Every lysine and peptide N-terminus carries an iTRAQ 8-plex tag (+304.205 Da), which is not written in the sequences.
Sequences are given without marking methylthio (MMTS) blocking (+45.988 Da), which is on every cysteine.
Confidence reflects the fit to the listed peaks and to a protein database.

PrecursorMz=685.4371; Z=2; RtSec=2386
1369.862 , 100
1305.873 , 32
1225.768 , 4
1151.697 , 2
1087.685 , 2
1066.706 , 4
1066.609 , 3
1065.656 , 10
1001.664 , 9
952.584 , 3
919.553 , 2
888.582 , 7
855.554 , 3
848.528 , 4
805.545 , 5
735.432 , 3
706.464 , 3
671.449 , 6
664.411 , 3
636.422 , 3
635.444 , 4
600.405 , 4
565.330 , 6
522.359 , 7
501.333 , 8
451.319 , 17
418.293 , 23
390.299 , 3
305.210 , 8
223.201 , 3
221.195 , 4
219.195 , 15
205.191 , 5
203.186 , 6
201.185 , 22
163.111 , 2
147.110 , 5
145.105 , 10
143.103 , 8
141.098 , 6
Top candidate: LM[Oxidation]VALAK
Confidence: 99%
Modifications: oxidation on M2
Formula: C48[13C]14H112N14[15N]2O15S
Precursor mass error: -2.0 ppm
Backbone bonds with an ion: 6 of 6
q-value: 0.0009
Order taken from the database: none
Fragment assignments: 305.21 tag ion, 390.30 a1, 418.29 b1, 451.32 y1, 501.33 b2-CH4SO, 522.36 y2, 565.33 b2, 600.41 b3-CH4SO, 635.44 y3, 664.41 b3, 706.46 y4, 735.43 b4, 805.55 y5, 848.53 b5, 888.58 y6-CH4SO, 919.55 b6, 952.58 y6, 1369.86 parent

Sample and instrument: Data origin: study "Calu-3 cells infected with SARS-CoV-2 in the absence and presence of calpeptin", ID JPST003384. Organism(s): Homo sapiens. Sample conditions: strain: Calu-3; material: cells. Peptides were generated by digestion with trypsin. Measured on TripleTOF 5600.